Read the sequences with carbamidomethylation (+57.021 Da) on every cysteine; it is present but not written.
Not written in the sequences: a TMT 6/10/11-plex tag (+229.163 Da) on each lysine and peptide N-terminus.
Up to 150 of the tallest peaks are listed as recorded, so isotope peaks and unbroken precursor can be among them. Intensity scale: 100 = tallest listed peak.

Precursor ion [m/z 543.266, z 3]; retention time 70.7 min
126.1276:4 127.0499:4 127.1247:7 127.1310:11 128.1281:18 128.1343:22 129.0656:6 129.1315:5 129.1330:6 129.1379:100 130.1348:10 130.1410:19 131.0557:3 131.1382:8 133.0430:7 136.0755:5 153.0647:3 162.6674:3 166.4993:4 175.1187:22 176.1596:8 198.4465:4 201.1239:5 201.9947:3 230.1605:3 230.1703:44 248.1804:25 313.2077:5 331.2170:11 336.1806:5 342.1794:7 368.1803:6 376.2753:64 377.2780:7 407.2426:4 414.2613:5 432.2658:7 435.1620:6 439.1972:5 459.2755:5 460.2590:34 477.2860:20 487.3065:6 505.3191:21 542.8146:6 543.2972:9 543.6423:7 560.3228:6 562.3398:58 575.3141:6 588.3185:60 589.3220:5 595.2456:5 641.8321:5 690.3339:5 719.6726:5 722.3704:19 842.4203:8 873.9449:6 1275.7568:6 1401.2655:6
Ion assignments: reporter at 126.1276 | reporter at 127.1247 | reporter at 127.1310 | reporter at 128.1281 | reporter at 128.1343 | reporter at 129.1315 | reporter at 129.1330 | reporter at 129.1379 | reporter at 130.1348 | reporter at 130.1410 | reporter at 131.1382 | imm(C(cam)) at 133.0430 | whole tag at 230.1703 | b1 at 331.2170 | y1 at 376.2753 | y1 isotope at 377.2780 | a2 at 432.2658 | b2 at 460.2590 | y2-H2O at 487.3065 | y2 at 505.3191 | a3 at 560.3228 | y3 at 562.3398 | b3 at 588.3185 | b3 isotope at 589.3220 | y4 at 722.3704 | b6-CH4SO at 842.4203
ID: TEQM[+15.9949]GNCGEK, probability 99%
PTMs: oxidation on M4 | Molecular formula: C59[13C]8H112N16[15N]2O24S2 | Explained intensity: 71% | Bonds covered: 7 of 9 | Organism: Homo sapiens | Measured neutral mass: 1626.776 Da | Order not fixed by the main ion series: M4-N6

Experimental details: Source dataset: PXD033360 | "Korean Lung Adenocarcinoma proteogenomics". Sample origin: Homo sapiens. Sample details: material: lung tissue; clinical group: never-smoker lung adenocarcinoma without EGFR or ALK alteration; extract: tryptic peptides, high-pH reversed-phase fraction, global proteome; fraction: 10. Proteolysis: trypsin. MS/MS on Q Exactive, fragmentation by HCD.